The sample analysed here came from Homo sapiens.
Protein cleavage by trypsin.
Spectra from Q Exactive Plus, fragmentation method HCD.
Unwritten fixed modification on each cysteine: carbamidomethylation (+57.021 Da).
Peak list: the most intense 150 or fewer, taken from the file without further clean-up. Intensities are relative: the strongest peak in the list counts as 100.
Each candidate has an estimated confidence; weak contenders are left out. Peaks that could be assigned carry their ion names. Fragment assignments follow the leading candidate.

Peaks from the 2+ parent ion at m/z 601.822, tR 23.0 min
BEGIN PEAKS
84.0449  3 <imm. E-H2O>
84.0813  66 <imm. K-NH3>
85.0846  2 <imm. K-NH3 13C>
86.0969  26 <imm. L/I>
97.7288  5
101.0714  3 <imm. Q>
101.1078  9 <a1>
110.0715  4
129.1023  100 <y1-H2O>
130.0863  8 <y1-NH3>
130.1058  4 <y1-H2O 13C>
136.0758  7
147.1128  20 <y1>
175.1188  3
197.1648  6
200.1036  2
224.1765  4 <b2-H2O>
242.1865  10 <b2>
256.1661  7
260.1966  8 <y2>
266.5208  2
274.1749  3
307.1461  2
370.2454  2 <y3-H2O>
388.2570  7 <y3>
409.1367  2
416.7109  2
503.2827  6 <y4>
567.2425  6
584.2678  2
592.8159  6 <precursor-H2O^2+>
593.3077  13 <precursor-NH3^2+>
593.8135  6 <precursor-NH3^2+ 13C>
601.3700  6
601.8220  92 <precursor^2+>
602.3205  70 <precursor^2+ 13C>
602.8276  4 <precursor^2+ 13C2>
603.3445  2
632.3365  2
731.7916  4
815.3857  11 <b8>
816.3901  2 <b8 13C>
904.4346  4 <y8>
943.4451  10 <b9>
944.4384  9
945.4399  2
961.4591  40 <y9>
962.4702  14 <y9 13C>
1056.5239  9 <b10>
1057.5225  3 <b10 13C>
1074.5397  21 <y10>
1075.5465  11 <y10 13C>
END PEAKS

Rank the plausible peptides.
KLGGSQEDQIK
Est. probability: 99%
Other candidates: n/a

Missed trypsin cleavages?
1; cleavage was missed after K1.